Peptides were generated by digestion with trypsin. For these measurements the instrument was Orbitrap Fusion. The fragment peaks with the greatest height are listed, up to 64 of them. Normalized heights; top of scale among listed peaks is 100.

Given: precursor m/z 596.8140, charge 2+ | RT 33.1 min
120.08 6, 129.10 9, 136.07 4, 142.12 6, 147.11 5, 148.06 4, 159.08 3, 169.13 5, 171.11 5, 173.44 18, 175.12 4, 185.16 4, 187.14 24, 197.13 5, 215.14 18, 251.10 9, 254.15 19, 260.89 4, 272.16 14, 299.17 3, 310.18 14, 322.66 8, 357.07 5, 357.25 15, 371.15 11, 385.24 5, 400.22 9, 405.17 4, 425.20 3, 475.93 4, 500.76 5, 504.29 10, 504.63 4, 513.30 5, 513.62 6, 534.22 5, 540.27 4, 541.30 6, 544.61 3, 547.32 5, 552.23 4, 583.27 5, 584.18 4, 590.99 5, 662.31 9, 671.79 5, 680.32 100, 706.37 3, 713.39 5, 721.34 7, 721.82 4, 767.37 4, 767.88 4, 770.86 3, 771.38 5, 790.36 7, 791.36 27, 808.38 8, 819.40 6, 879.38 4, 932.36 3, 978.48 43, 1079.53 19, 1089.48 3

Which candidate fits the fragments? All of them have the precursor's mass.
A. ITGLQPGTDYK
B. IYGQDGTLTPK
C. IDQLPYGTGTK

A

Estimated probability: 99%
Fragment ions: y1 (147.11) | y2 (310.18) | y3 (425.20) | y5 (583.27) | y6 (680.32) | y7 (808.38) | y9 (978.48) | y10 (1079.53) | y10²⁺ (540.27) | b2 (215.14) | b3 (272.16) | b4 (385.24) | b5 (513.30) | y1-H2O (129.10) | y6-H2O (662.31) | y7-H2O (790.36) | y7-NH3 (791.36) | b2-H2O (197.13) | b3-H2O (254.15) | a2 (187.14) | a4 (357.25) | internal TG (159.08) | internal GL (171.11) | internal GLQ (299.17) | internal PGTD (371.15) | internal TGLQ (400.22) | immonium Y (136.07)